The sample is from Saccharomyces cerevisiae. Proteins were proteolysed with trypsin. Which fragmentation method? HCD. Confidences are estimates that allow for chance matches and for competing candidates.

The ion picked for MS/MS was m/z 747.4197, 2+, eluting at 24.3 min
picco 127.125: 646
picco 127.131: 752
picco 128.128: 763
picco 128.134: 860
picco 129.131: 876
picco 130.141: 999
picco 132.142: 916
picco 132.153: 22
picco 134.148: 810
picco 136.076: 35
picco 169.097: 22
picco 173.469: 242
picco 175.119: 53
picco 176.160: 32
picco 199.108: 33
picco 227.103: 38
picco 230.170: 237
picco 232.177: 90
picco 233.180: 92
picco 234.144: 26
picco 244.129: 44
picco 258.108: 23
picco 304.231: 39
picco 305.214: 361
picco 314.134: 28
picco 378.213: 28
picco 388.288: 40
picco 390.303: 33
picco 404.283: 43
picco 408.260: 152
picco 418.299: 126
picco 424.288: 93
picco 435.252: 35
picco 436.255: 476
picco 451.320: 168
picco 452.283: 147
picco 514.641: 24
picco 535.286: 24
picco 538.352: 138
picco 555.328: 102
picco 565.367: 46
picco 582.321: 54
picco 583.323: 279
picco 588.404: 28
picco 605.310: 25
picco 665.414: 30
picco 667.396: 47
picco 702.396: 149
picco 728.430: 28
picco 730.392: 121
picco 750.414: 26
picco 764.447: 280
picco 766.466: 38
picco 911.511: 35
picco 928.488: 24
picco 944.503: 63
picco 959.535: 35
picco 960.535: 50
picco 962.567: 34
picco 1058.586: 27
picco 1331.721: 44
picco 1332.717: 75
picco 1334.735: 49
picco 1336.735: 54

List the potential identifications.
(itraq8)-MFFPESK(itraq8)
Confidence: 99%
Other possibilities: -

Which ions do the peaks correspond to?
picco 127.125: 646 none
picco 127.131: 752 none
picco 128.128: 763 none
picco 128.134: 860 none
picco 129.131: 876 none
picco 130.141: 999 none
picco 132.142: 916 none
picco 132.153: 22 none
picco 134.148: 810 none
picco 136.076: 35 none
picco 169.097: 22 none
picco 173.469: 242 none
picco 175.119: 53 none
picco 176.160: 32 none
picco 199.108: 33 none
picco 227.103: 38 none
picco 230.170: 237 none
picco 232.177: 90 none
picco 233.180: 92 none
picco 234.144: 26 none
picco 244.129: 44 none
picco 258.108: 23 none
picco 304.231: 39 none
picco 305.214: 361 whole tag
picco 314.134: 28 none
picco 378.213: 28 none
picco 388.288: 40 none
picco 390.303: 33 none
picco 404.283: 43 none
picco 408.260: 152 a1
picco 418.299: 126 none
picco 424.288: 93 none
picco 435.252: 35 none
picco 436.255: 476 b1
picco 451.320: 168 y1
picco 452.283: 147 none
picco 514.641: 24 none
picco 535.286: 24 none
picco 538.352: 138 y2
picco 555.328: 102 a2
picco 565.367: 46 none
picco 582.321: 54 none
picco 583.323: 279 b2
picco 588.404: 28 none
picco 605.310: 25 none
picco 665.414: 30 none
picco 667.396: 47 y3
picco 702.396: 149 a3
picco 728.430: 28 none
picco 730.392: 121 b3
picco 750.414: 26 none
picco 764.447: 280 y4
picco 766.466: 38 none
picco 911.511: 35 y5
picco 928.488: 24 none
picco 944.503: 63 none
picco 959.535: 35 none
picco 960.535: 50 none
picco 962.567: 34 none
picco 1058.586: 27 y6
picco 1331.721: 44 none
picco 1332.717: 75 none
picco 1334.735: 49 none
picco 1336.735: 54 none

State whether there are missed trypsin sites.
No missed cleavages.